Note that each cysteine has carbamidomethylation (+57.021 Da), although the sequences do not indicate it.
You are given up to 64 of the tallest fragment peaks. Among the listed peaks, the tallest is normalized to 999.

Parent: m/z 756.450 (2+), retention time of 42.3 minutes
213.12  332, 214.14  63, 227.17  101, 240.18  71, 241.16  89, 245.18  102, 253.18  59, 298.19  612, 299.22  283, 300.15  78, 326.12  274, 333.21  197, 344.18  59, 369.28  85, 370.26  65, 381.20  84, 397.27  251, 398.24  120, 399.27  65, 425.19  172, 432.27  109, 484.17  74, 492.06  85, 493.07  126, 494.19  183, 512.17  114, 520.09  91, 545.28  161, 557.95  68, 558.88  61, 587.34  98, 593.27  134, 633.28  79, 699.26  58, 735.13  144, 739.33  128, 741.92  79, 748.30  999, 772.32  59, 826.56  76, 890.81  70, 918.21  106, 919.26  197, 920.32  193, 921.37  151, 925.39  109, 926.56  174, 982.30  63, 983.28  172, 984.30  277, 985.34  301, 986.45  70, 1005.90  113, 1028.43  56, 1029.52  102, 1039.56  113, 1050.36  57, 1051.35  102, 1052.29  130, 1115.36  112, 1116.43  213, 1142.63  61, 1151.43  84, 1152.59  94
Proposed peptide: RTLLGASPELLVSR
Reliability: highly likely
Mods: none | Theoretical neutral mass: 1510.8831 Da | Matched intensity: 18% | Backbone bonds with an ion: 2 of 13 | Protein match: Isochorismate synthase DhbC (dhbC, P45744) | Residues: 193-206 | Taxon: Bacillus subtilis | Observed mass: 1510.885 Da | Order not fixed by the main ion series: R1-L4, G5-E9, L10-R14
Annotation:
- 240.18: b2-H2O+
- 241.16: b2-NH3+
- 245.18: y2-NH3+
- 344.18: y3-NH3+
- 484.17: b4+
- 587.34: y5+
- 748.30: precursor-NH3++
- 925.39: b9+
- 1028.43: y10+

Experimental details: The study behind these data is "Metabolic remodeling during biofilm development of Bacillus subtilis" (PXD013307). The analysed material came from Bacillus subtilis subsp. subtilis NCIB 3610 = ATCC 6051 = DSM 10. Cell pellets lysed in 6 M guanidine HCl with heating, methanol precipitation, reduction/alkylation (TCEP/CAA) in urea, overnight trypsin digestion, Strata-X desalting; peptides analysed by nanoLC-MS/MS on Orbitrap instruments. Recorded for this sample: strain: NCIB 3610; material: pellicle biofilm cells; time: 28 h. Digested with trypsin. Ions fragmented via HCD. Fragment masses are of low resolution, good to about 0.5 m/z.